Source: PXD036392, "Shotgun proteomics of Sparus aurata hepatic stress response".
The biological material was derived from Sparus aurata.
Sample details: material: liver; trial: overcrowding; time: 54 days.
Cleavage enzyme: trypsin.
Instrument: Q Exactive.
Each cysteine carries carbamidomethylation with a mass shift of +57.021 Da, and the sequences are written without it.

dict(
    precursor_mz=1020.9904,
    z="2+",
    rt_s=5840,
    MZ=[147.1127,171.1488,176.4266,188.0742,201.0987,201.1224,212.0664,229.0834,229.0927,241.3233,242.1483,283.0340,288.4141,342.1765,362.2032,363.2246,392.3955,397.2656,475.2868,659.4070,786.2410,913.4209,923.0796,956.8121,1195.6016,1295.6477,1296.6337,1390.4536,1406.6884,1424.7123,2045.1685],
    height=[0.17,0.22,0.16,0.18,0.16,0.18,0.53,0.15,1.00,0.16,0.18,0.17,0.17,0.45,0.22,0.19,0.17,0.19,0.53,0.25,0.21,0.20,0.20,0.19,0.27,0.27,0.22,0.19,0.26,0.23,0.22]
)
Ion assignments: y1 147.1127 | y3 362.2032 | y4 475.2868 | y6 659.4070 | y11 1295.6477 | b2 229.0927 | b3 342.1765 | y12-17 1406.6884 | b2-17 212.0664 | a2 201.0987 | internal IQ 242.1483
Sequences that fit:
1) NNIQM[Oxidation]QTQDYEALLNTK via the M+1 peak | 90%
Bond coverage: 7 of 16
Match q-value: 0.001
Source protein: Keratin 18a, tandem duplicate 1 (LOC115585319, A0A671U6B7)
Residues: 355-371
Observed mass: 2039.966 Da (M+1 peak)